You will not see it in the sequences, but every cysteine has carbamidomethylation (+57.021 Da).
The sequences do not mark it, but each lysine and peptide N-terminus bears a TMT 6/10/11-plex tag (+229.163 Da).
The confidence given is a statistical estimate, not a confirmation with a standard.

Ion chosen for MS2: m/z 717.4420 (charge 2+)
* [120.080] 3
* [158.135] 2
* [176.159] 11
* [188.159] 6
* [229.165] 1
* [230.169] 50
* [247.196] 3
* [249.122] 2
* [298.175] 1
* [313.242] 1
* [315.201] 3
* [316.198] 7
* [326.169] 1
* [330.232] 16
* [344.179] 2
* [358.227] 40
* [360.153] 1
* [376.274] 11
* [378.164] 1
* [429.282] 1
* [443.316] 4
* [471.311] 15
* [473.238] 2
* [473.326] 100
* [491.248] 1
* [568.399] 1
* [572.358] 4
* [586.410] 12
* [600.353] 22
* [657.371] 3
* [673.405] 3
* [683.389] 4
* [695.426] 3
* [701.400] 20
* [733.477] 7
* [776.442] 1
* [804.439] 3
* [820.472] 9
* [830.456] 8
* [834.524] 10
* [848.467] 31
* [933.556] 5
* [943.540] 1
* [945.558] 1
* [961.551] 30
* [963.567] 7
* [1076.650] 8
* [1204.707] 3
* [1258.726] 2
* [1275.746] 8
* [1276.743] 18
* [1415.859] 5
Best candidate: QLETFLPK (confidence 99%)
Modified residues: only the fixed ones | Molecular formula: C62[13C]8H114N12[15N]2O17 | Theoretical neutral mass: 1432.8695 Da | Precursor error: -0.1 ppm | Share of listed intensity explained: 84% | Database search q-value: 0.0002 | Source protein: Uncharacterized protein (NEMVEDRAFT_v1g118966, A7SHV1) | Position in protein: 346-353 | Protein's organism: Nematostella vectensis
Identified fragments: 376.274 is y1 +K; 473.326 is y2 +P; 586.410 is y3 +L; 733.477 is y4 +F; 834.524 is y5 +T; 963.567 is y6 +E; 1076.650 is y7 +L; 358.227 is b1 +Q; 471.311 is b2 +L; 600.353 is b3 +E; 701.400 is b4 +T; 848.467 is b5 +F; 961.551 is b6 +L; 568.399 is y3-H2O; 945.558 is y6-H2O; 683.389 is b4-H2O; 830.456 is b5-H2O; 943.540 is b6-H2O; 330.232 is a1; 443.316 is a2; 572.358 is a3; 673.405 is a4; 820.472 is a5; 933.556 is a6; 249.122 is TF internal; 326.169 is LET-H2O internal; 344.179 is LET internal; 360.153 is ETF-H2O internal; 378.164 is ETF internal; 491.248 is LETF internal; 120.080 is imm(F); 230.169 is cleaved tag

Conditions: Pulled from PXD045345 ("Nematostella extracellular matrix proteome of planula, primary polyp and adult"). Sample from Nematostella vectensis. Proteins were proteolysed with trypsin. What were the spectra measured on? Q Exactive.